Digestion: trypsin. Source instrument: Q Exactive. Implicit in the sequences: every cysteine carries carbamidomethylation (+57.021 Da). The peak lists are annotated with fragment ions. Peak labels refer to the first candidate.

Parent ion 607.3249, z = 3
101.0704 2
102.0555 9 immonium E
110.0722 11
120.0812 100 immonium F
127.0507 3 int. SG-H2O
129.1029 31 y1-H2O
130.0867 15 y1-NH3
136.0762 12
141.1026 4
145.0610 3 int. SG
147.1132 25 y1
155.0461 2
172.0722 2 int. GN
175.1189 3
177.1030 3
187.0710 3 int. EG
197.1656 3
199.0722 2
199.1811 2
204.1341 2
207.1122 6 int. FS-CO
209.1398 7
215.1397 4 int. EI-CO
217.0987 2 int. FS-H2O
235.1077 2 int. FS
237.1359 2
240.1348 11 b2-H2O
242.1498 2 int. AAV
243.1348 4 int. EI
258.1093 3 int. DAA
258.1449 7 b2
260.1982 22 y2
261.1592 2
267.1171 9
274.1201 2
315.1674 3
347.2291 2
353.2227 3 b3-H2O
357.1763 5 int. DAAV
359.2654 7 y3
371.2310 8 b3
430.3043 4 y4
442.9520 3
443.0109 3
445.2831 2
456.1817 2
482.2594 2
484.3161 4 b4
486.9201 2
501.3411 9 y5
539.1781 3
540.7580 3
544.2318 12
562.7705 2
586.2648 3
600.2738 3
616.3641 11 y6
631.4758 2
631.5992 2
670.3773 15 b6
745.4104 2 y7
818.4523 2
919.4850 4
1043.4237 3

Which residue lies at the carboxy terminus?
That is lysine (K).

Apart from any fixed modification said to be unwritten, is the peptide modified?
Nope.

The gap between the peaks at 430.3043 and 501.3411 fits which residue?
The interval measures 71.0368 and matches alanine (A), residue mass 71.0371.

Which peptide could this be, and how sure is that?
KEILEGFSGNEDAAVIK (confidence 0.90)

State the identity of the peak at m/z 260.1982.
Ion y2 is the peak at m/z 260.1982: the last 2 residues (IK), charge 1+.

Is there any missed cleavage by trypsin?
The count is 1, after K1.